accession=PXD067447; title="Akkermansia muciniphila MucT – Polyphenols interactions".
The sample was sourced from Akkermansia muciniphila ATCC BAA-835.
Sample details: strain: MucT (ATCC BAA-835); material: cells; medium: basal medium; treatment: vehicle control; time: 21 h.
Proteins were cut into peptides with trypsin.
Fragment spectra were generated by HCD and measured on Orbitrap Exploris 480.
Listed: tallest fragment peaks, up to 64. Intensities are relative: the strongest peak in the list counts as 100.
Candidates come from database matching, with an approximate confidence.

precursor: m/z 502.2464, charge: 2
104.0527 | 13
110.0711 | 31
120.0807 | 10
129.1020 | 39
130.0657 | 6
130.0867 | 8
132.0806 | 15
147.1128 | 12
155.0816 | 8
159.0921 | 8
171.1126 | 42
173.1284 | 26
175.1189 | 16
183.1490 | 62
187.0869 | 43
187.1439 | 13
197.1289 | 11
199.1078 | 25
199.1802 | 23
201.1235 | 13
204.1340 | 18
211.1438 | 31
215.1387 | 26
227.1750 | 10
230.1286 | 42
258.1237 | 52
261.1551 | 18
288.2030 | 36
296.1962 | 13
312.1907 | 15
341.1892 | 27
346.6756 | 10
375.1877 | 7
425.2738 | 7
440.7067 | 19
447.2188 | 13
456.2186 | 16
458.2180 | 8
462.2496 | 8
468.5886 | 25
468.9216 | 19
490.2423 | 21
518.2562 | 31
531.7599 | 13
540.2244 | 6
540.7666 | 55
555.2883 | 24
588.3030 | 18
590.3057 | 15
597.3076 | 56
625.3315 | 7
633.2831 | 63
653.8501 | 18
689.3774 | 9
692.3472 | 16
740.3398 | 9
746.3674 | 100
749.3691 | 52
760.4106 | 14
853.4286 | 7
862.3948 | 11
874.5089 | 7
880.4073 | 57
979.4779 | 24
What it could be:
#1 AWLDAGEGGK (confidence 0.99)
Formula: C44H66N12O15; Precursor error: +1.2 ppm; Share of listed intensity explained: 28%; Bonds covered: 7 of 9
Marked peaks: 129.10 = y1-H2O+; 130.09 = y1-NH3+; 147.11 = y1+; 159.09 = imm(W); 204.13 = y2+; 230.13 = a2+; 258.12 = b2+; 261.16 = y3+; 447.22 = y5+; 458.22 = y9-NH3++; 518.26 = y6+; 633.28 = y7+; 746.37 = y8+
Probable second peptide in the scan: TPIITVMGHVDHGK, 3+, precursor 502.27. Ions: 199.11 = b2+; 312.19 = b3+; 425.27 = b4+; 456.22 = y4+; 555.29 = y5+; 692.35 = y6+; 749.37 = y7+; 880.41 = y8+; 979.48 = y9+